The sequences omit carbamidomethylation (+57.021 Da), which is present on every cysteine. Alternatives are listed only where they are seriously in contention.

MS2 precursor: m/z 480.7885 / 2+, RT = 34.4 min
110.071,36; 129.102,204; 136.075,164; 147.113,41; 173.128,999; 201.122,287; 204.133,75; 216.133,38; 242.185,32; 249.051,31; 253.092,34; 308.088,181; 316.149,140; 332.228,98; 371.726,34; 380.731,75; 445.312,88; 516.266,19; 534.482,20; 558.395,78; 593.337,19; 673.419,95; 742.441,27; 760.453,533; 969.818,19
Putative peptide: SLSDLLKGK (0.99)
PTMs: none
Formula: C42H77N11O14
Calculated monoisotopic mass: 959.5651 Da
Mass error: -2.8 ppm
Matched intensity: 84%
Protein match: DNA-directed RNA polymerase subunit beta' (rpoC, A0QS66)
Location: 401-409
Protein's organism: Mycolicibacterium smegmatis
Order not shown by the fragments: S1-L2
Peak identities:
129.102: y1-H2O
147.113: y1
173.128: a2
201.122: b2
204.133: y2
242.185: LK internal
316.149: LSD internal
332.228: y3
371.726: y7-H2O(2+)
380.731: y7(2+)
445.312: y4
516.266: b5
558.395: y5
673.419: y6
742.441: y7-H2O
760.453: y7

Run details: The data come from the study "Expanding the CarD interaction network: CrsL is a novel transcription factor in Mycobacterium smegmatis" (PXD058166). The specimen is from Mycolicibacterium smegmatis. Recorded for this sample: material: cells; genotype: CarD-FLAG; treatment: anhydrotetracycline induction; dose: 1 ng/mL anhydrotetracycline; time: exponential phase (6 h); medium: Middlebrook 7H9 with 0.2% glycerol and 0.05% Tween 80; extract: anti-FLAG immunoprecipitation eluate. Peptides were produced with trypsin as the protease. The peptide ions were fragmented by HCD; the mass spectrometer was Orbitrap Fusion Lumos.